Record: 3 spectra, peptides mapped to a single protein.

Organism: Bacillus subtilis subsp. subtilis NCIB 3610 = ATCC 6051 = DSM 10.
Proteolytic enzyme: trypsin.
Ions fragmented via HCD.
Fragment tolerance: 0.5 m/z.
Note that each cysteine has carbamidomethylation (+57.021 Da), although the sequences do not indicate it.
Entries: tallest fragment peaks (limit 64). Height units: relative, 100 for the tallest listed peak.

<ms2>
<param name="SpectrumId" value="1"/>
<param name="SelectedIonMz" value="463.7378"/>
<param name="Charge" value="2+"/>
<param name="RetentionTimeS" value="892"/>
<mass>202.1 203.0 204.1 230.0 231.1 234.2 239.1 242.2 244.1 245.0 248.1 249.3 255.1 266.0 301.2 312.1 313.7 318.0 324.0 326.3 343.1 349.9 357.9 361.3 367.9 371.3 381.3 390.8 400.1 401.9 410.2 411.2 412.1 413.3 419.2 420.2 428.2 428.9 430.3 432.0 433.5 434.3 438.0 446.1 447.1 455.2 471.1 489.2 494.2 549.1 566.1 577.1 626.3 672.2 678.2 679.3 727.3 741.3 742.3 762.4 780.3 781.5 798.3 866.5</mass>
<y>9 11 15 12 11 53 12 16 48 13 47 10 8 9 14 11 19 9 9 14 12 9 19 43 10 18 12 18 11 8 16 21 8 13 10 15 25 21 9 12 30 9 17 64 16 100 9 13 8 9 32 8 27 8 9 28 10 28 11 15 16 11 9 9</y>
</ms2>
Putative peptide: ANDHQITK
Confidence in the match: 0.99
Fragment matches: 248.1 = y2, 301.2 = b3, 313.7 = y5(2+), 361.3 = y3, 371.3 = y6(2+), 428.2 = y7(2+), 455.2 = p-H2O(2+), 489.2 = y4, 566.1 = b5, 626.3 = y5, 679.3 = b6, 741.3 = y6, 742.3 = y6 isotope, 762.4 = b7-H2O, 780.3 = b7

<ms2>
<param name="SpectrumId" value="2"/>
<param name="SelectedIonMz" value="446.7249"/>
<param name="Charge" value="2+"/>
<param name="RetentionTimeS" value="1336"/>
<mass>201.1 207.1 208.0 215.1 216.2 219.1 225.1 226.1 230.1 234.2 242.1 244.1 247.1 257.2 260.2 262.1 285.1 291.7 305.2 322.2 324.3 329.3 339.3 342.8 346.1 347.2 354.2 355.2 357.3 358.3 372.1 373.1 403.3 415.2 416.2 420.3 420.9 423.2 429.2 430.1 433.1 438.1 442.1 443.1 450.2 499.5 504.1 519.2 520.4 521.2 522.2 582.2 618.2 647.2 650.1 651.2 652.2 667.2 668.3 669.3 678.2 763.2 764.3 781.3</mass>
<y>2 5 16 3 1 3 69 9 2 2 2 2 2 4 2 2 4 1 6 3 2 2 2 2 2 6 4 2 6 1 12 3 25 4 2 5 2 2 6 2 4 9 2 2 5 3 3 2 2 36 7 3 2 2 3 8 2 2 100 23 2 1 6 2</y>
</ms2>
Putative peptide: SHFAQFR
Confidence in the match: 0.99
Fragment matches: 207.1 = b2-H2O, 208.0 = b2-NH3, 225.1 = b2, 305.2 = y2-NH3, 322.2 = y2, 354.2 = b3-H2O, 372.1 = b3, 373.1 = b3 isotope, 403.3 = y6(2+), 415.2 = a4, 450.2 = y3, 521.2 = y4, 522.2 = y4 isotope, 668.3 = y5, 669.3 = y5 isotope

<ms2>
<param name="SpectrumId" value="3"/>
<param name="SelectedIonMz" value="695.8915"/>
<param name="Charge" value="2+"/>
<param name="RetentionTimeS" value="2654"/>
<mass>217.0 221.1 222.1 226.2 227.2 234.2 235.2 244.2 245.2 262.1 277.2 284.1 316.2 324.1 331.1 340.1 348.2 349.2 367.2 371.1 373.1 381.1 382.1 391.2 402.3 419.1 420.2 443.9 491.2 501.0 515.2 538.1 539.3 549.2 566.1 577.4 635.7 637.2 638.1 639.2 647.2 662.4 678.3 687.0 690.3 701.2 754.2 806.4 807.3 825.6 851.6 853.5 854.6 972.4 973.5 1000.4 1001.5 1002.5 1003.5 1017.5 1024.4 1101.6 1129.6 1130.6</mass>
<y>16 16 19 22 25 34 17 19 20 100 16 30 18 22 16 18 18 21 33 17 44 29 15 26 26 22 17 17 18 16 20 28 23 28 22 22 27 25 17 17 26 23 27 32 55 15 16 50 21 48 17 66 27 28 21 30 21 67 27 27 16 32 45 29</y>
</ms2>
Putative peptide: LPRPLLYFEDK
Confidence in the match: 0.99
Fragment matches: 262.1 = y2, 349.2 = b3-H2O, 367.2 = b3, 373.1 = y3-H2O, 391.2 = y3, 538.1 = y4, 577.4 = b5, 662.4 = a6, 687.0 = p-H2O(2+), 690.3 = b6, 701.2 = y5, 853.5 = b7, 854.6 = b7 isotope, 1000.4 = b8, 1001.5 = b8 isotope, 1024.4 = y8, 1129.6 = b9, 1130.6 = b9 isotope

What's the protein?
Endoribonuclease YloC (yloC, O34441).

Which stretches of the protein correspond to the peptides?
LPRPLLYFEDK (38-48), SHFAQFR (227-233), ANDHQITK (264-271).

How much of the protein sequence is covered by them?
26 of 291 residues (9%).